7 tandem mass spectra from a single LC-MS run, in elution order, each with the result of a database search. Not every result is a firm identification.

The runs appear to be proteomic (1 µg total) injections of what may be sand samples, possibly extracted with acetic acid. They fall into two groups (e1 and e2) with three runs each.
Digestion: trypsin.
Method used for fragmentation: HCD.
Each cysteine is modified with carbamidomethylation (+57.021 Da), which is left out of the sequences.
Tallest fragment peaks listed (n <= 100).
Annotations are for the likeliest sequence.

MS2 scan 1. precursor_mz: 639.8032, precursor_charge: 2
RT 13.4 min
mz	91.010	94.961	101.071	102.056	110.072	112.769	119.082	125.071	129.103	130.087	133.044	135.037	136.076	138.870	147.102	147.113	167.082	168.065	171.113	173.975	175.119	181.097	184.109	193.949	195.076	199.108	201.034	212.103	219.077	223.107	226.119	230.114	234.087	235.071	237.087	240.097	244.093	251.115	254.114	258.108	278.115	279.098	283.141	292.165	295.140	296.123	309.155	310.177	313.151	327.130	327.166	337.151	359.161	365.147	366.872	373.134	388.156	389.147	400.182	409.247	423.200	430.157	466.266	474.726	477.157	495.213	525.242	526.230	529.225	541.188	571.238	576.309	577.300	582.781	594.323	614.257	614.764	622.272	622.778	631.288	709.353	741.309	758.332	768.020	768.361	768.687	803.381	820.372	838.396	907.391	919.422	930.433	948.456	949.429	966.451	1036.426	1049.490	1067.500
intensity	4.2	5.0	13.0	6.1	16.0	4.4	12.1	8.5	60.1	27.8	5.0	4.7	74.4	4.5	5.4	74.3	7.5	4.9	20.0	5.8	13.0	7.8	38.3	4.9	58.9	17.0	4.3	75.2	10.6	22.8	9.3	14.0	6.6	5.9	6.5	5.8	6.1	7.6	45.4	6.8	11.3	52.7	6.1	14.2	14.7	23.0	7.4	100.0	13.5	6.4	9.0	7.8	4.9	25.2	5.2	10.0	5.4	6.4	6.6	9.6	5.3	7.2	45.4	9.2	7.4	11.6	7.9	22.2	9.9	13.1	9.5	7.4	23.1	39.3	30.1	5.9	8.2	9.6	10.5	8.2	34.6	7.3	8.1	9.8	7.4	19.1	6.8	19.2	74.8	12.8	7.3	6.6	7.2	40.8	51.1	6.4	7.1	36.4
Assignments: 147.113 is y1+ +K, 310.177 is y2+ +Y, 409.247 is y3+ +V, 466.266 is y4+ +G, 594.323 is y5+ +Q, 709.353 is y6+ +D, 838.396 is y7+ +E, 966.451 is y8+ +Q, 1067.500 is y9+ +T, 582.781 is y10++ +P, 212.103 is b2+ +NP, 313.151 is b3+ +T, 129.103 is y1-H2O+, 130.087 is y1-NH3+, 292.165 is y2-H2O+, 577.300 is y5-NH3+, 949.429 is y8-NH3+, 474.726 is y8-H2O++, 1049.490 is y9-H2O+, 195.076 is b2-NH3+, 295.140 is b3-H2O+, 296.123 is b3-NH3+, 423.200 is b4-H2O+, 184.109 is a2+, 631.288 is precursor-NH3++, 171.113 is internal PT-CO, 181.097 is internal PT-H2O, 199.108 is internal PT, 230.114 is internal TQ, 240.097 is internal QE-H2O, 244.093 is internal DQ, 258.108 is internal QE, 309.155 is internal PTQ-H2O, 327.166 is internal PTQ, 373.134 is internal QED, 400.182 is internal DQGV, 430.157 is internal EDQG, 571.238 is internal PTQED, 101.071 is imm. Q, 102.056 is imm. E, 136.076 is imm. Y
Top candidate: NPTQEDQGVYK (99%)
Modifications: none | Molecular formula: C54H83N15O21 | Observed mass: 1277.592 Da

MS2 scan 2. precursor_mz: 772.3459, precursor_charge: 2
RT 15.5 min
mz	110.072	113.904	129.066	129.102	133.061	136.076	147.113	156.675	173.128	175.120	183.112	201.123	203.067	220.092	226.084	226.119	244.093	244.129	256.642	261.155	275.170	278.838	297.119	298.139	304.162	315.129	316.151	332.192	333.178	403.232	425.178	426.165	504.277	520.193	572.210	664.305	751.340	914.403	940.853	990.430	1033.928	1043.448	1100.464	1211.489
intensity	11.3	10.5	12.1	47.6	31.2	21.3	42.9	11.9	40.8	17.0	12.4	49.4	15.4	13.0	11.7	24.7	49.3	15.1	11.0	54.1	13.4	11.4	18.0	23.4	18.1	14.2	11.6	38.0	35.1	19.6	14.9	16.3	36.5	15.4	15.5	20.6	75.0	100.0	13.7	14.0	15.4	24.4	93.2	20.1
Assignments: 147.113 is y1+ +K, 261.155 is y2+ +N, 332.192 is y3+ +A, 403.232 is y4+ +A, 504.277 is y5+ +T, 664.305 is y6+ +C, 751.340 is y7+ +S, 914.403 is y8+ +Y, 1043.448 is y9+ +E, 1100.464 is y10+ +G, 201.123 is b2+ +LS, 316.151 is b3+ +D, 129.102 is y1-H2O+, 244.129 is y2-NH3+, 1211.489 is y11-NH3+, 183.112 is b2-H2O+, 298.139 is b3-H2O+, 173.128 is a2+, 203.067 is internal SD, 244.093 is internal DQ, 297.119 is internal QGE-H2O, 315.129 is internal QGE, 136.076 is imm. Y
Top candidate: LSDQGEYSCTAANK (90%)
Modifications: only the fixed ones | Molecular formula: C62H98N18O26S | Observed mass: 1542.677 Da

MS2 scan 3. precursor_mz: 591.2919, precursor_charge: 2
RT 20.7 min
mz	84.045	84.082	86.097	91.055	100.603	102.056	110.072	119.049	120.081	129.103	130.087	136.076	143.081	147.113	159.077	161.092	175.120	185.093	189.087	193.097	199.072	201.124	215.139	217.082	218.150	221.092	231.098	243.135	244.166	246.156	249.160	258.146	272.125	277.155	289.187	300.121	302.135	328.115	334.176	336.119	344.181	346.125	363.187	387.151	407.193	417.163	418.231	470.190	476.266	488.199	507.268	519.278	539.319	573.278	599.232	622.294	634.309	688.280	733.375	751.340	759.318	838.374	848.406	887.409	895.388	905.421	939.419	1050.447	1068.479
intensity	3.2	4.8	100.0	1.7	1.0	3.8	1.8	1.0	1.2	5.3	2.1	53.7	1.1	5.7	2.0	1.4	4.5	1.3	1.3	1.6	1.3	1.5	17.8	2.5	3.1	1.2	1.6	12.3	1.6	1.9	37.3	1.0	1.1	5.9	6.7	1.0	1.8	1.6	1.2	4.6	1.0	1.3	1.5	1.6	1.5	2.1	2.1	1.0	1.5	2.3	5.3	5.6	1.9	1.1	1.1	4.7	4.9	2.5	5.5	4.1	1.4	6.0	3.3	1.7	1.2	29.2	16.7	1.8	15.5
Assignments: 147.113 is y1+ +K, 218.150 is y2+ +A, 289.187 is y3+ +A, 418.231 is y4+ +E, 519.278 is y5+ +T, 634.309 is y6+ +D, 733.375 is y7+ +V, 848.406 is y8+ +D, 905.421 is y9+ +G, 1068.479 is y10+ +Y, 277.155 is b2+ +IY, 334.176 is b3+ +G, 129.103 is y1-H2O+, 130.087 is y1-NH3+, 201.124 is y2-NH3+, 887.409 is y9-H2O+, 249.160 is a2+, 143.081 is internal AA, 189.087 is internal DT-CO, 193.097 is internal YG-CO, 199.072 is internal DT-H2O, 217.082 is internal DT, 221.092 is internal YG, 231.098 is internal TE, 272.125 is internal GDV, 302.135 is internal TEA, 328.115 is internal DTE-H2O, 336.119 is internal YGD, 346.125 is internal DTE, 387.151 is internal GDVD, 417.163 is internal DTEA, 84.045 is imm. E-H2O, 84.082 is imm. K-NH3, 86.097 is imm. L/I, 102.056 is imm. E, 136.076 is imm. Y
Top candidate: IYGDVDTEAAK (99%)
Modifications: none | Molecular formula: C51H80N12O20 | Observed mass: 1180.569 Da

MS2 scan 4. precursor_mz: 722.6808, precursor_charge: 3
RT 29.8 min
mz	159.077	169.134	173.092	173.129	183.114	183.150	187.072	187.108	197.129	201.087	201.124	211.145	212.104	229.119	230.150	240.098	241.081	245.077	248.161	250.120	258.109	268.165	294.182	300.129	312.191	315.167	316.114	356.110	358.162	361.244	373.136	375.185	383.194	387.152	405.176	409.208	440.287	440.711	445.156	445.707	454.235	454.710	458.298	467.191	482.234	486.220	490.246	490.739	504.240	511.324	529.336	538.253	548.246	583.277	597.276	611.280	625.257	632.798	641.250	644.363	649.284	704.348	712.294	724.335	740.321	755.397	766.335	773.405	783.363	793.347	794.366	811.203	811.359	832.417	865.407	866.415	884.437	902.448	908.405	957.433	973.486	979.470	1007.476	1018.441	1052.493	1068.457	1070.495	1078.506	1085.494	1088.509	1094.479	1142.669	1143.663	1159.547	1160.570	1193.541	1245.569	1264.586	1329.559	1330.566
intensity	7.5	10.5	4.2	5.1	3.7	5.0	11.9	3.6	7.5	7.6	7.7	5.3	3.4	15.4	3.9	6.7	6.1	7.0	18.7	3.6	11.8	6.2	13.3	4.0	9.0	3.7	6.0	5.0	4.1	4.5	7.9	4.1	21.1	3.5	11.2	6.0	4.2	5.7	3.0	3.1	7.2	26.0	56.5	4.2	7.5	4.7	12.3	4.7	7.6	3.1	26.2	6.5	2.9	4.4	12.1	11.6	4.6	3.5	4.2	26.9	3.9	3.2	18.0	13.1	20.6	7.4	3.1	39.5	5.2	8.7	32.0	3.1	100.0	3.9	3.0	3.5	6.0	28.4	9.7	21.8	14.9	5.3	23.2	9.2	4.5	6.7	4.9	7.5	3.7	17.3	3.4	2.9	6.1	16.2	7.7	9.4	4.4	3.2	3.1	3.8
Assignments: 248.161 is y2+ +TK, 361.244 is y3+ +L, 458.298 is y4+ +P, 529.336 is y5+ +A, 644.363 is y6+ +D, 773.405 is y7+ +E, 902.448 is y8+ +E, 973.486 is y9+ +A, 1088.509 is y10+ +D, 1159.547 is y11+ +A, 187.108 is b2+ +VS, 482.234 is b5+ +SAH, 611.280 is b6+ +E, 740.321 is b7+ +E, 811.359 is b8+ +A, 908.405 is b9+ +P, 454.710 is b9++, 1007.476 is b10+ +V, 504.240 is b10++, 1193.541 is b12+ +AD, 597.276 is b12++, 1264.586 is b13+ +A, 632.798 is b13++, 230.150 is y2-H2O+, 440.287 is y4-H2O+, 511.324 is y5-H2O+, 755.397 is y7-H2O+, 884.437 is y8-H2O+, 1070.495 is y10-H2O+, 793.347 is b8-H2O+, 445.707 is b9-H2O++, 783.363 is a8+, 159.077 is internal SA, 169.134 is internal PV-CO, 173.092 is internal EA-CO, 183.150 is internal PL-CO, 187.072 is internal AD, 197.129 is internal PV, 201.087 is internal EA, 211.145 is internal PL, 245.077 is internal ED, 258.109 is internal ADA, 268.165 is internal APV, 294.182 is internal PLT-H2O, 312.191 is internal PLT, 316.114 is internal DAE, 383.194 is internal PVAD, 387.152 is internal ADAE, 445.156 is internal DAEE, 467.191 is internal AHEE, 583.277 is internal PVADAE
Top candidate: VSSAHEEAPVADAEEDAPLTK (99%)
Modifications: none | Molecular formula: C91H144N24O37 | Observed mass: 2165.021 Da

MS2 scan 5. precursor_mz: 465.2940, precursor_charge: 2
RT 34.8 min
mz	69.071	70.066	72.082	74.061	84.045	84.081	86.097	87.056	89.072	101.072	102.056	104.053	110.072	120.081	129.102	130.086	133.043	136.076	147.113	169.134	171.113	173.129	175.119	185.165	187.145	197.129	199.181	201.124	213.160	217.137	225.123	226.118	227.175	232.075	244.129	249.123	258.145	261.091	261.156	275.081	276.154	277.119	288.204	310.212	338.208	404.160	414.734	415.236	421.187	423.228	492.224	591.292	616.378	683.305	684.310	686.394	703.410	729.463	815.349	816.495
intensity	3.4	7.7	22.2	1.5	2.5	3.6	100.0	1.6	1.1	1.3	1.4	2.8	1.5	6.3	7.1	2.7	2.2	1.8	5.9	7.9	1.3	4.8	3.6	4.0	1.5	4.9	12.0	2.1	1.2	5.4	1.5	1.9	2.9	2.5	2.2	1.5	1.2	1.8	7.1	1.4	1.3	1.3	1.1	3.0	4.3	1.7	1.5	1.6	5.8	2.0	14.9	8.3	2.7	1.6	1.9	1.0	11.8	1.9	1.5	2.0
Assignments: 175.119 is y1+ +R, 288.204 is y2+ +L, 616.378 is y5+ +NTI, 703.410 is y6+ +S, 816.495 is y7+ +L, 227.175 is b2+ +LL, 199.181 is a2+, 173.129 is internal LS-CO, 201.124 is internal LS, 74.061 is imm. T, 86.097 is imm. L/I, 87.056 is imm. N
Top candidate: LLSNTILR (80%)
Observed mass: 928.573 Da

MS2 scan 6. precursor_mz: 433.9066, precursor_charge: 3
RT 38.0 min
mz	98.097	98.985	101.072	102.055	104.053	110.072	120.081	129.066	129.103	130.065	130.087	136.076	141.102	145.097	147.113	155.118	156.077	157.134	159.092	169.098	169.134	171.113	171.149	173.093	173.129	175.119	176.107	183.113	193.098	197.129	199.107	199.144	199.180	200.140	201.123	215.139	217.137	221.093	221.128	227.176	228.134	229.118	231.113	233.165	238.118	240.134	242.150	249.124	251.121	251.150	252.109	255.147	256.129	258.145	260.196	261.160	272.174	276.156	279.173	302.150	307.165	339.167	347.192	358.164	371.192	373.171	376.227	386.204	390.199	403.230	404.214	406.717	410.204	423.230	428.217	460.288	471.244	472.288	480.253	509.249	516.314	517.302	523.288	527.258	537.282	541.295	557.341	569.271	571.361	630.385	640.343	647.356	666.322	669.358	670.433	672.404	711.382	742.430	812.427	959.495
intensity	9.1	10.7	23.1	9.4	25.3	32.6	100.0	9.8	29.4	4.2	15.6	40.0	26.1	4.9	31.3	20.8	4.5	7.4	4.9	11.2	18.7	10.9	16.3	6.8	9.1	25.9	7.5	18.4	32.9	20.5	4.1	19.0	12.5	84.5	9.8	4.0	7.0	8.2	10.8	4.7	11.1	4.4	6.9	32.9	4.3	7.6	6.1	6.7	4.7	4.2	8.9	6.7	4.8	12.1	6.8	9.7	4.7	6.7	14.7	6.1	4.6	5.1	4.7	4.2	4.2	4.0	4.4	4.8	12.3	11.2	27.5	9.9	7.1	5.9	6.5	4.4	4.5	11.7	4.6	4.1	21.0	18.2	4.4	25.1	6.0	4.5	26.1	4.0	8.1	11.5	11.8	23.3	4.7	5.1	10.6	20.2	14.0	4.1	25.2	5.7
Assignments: 147.113 is y1+ +K, 276.156 is y2+ +E, 390.199 is y3+ +N, 527.258 is y4+ +H, 640.343 is y5+ +I, 711.382 is y6+ +A, 812.427 is y7+ +T, 406.717 is y7++, 959.495 is y8+ +F, 480.253 is y8++, 228.134 is b2+ +NI, 129.103 is y1-H2O+, 130.087 is y1-NH3+, 258.145 is y2-H2O+, 373.171 is y3-NH3+, 509.249 is y4-H2O+, 347.192 is y6-H2O++, 471.244 is y8-H2O++, 200.140 is a2+, 102.055 is imm. E, 110.072 is imm. H, 120.081 is imm. F
Top candidate: NILFTAIHNEK (99%)
Modifications: none | Molecular formula: C59H94N16O17 | Observed mass: 1298.698 Da
Further peaks fit a co-eluting peptide: APASTIQILGAEK (3+, m/z 433.58): 169.098 is b2+, 240.134 is b3+, 404.214 is y4+, 428.217 is b5+, 517.302 is y5+, 541.295 is b6+, 630.385 is y6+, 669.358 is b7+

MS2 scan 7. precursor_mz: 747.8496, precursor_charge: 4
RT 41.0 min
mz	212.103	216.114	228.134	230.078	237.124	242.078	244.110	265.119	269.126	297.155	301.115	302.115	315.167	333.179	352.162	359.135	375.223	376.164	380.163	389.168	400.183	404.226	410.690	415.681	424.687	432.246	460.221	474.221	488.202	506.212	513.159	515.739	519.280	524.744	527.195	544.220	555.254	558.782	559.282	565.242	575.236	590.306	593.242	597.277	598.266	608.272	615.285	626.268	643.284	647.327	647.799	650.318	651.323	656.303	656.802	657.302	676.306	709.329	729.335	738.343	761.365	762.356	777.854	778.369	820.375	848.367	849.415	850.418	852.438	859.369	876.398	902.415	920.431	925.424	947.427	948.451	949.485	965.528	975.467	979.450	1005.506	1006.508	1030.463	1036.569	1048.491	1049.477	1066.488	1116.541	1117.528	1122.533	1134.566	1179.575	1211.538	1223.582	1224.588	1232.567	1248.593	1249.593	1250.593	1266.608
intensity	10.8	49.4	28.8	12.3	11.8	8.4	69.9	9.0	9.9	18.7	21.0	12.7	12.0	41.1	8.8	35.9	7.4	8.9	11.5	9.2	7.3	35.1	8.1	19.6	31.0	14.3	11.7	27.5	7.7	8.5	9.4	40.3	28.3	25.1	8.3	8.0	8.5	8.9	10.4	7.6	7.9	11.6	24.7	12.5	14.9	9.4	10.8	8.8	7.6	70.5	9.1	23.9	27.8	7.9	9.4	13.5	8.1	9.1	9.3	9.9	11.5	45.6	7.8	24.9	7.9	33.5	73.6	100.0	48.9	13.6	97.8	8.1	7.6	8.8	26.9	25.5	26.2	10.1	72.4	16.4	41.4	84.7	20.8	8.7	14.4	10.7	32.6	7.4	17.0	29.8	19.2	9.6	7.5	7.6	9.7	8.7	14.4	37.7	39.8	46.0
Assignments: 404.226 is y4+, 590.306 is y5+ +W, 647.327 is y6+ +G, 762.356 is y7+ +D, 876.398 is y8+ +N, 975.467 is y9+ +V, 1122.533 is y10+ +F, 1223.582 is y11+ +T, 506.212 is b5+, 593.242 is b6+ +S, 389.168 is b8++ +PS, 848.367 is b9+ +A, 424.687 is b9++, 947.427 is b10+ +V, 474.221 is b10++, 1048.491 is b11+ +T, 524.744 is b11++, 1211.538 is b12+ +Y, 656.802 is b13++ +T, 777.854 is b16++ +GQG, 859.369 is y8-NH3+, 709.329 is y13-NH3++, 488.202 is b5-H2O+, 575.236 is b6-H2O+, 380.163 is b8-H2O++, 415.681 is b9-H2O++, 1030.463 is b11-H2O+, 515.739 is b11-H2O++, 597.277 is b12-H2O++, 647.799 is b13-H2O++, 676.306 is b14-H2O++, 820.375 is a9+, 269.126 is internal GPN, 460.221 is internal PNTF, 657.302 is b13++ isotope, 1224.588 is y11+ isotope
Top candidate: GHSSHSPSAVTYTGQGPNTFVNDGWASAR (99%)
Modifications: none | Molecular formula: C128H186N40O44 | Observed mass: 2987.369 Da
Further peaks fit a co-eluting peptide: GWDQGVAQMSVGEK (2+, m/z 746.35): 244.110 is b2+, 333.179 is y3+, 359.135 is b3+, 432.246 is y4+, 519.280 is y5+, 544.220 is b5+, 643.284 is b6+, 650.318 is y6+, 849.415 is y8+, 1005.506 is y10+, 1248.593 is y12+